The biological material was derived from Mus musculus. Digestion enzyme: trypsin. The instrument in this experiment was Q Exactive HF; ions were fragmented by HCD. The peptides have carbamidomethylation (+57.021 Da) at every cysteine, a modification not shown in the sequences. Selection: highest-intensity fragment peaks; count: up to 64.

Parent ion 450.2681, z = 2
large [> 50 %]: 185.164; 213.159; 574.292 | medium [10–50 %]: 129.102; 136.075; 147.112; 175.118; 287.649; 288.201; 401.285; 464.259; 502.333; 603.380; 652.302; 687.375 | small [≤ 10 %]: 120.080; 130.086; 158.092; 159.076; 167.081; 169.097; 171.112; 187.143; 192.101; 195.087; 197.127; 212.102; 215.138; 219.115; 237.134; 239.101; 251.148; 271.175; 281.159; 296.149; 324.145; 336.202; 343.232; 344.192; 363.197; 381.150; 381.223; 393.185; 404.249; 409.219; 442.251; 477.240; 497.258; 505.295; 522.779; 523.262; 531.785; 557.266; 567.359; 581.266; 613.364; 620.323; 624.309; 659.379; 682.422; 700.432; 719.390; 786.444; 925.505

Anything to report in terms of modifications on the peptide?
No, none.

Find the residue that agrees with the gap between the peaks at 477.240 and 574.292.
The gap amounts to 97.052; the matching residue is proline (P) at residue mass 97.053.

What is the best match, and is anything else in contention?
LVIPNSTR [0.99]

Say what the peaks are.
y5 at 574.29, a2 at 185.16, b2 at 213.16, y6 at 687.38, y1 at 175.12, y5^2 at 287.65, y4 at 477.24, y5-NH3 at 557.27, y7 at 786.44, int. PN at 212.10, y6^2 at 344.19, y3 at 363.20, y1-NH3 at 158.09

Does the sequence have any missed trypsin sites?
Zero.

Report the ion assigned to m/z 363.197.
The peak at m/z 363.197 is assigned to y3, which represents the last 3 residues (STR), charge 1+.